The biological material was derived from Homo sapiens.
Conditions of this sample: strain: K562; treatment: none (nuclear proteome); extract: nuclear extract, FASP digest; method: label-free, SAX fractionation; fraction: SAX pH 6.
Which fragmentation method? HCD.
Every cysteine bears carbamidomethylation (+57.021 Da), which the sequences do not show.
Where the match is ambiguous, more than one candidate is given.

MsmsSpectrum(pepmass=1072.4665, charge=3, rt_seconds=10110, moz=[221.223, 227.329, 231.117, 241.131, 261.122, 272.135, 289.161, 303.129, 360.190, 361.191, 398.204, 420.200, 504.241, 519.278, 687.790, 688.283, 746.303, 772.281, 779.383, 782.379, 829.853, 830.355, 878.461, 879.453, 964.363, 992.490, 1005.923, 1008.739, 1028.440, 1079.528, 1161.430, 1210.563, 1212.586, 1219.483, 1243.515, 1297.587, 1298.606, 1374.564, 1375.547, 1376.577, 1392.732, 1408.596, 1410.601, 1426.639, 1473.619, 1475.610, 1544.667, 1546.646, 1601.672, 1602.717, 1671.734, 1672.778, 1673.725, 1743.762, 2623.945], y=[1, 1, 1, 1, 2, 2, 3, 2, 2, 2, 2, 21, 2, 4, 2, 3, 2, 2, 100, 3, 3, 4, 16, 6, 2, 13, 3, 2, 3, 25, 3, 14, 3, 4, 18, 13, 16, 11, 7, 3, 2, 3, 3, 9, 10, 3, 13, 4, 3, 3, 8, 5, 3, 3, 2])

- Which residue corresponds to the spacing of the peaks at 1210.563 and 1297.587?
  Subtraction gives 87.024, which matches the residue mass of serine (S) (87.032).

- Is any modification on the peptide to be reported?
  No, none.

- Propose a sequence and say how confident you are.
  SQSLMCGHQDVMVAGGMESMSNVPYVMNR
P(correct): 99%
Alternatives: -

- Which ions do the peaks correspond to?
  231.12: internal VM, 261.12: internal PY, 272.14: y2-NH3, 289.16: y2, 303.13: b3, 360.19: internal VPY, 398.20: b4-H2O, 420.20: y3, 519.28: y4, 687.79: b12 2+, 746.30: b7-H2O, 779.38: y6, 829.85: b16 2+, 830.36: b16 2+ iso1, 878.46: y7, 992.49: y8, 1079.53: y9, 1210.56: y10, 1243.52: b11, 1297.59: y11, 1374.56: b12, 1426.64: y12, 1473.62: b13, 1544.67: b14, 1601.67: b15, 1671.73: y15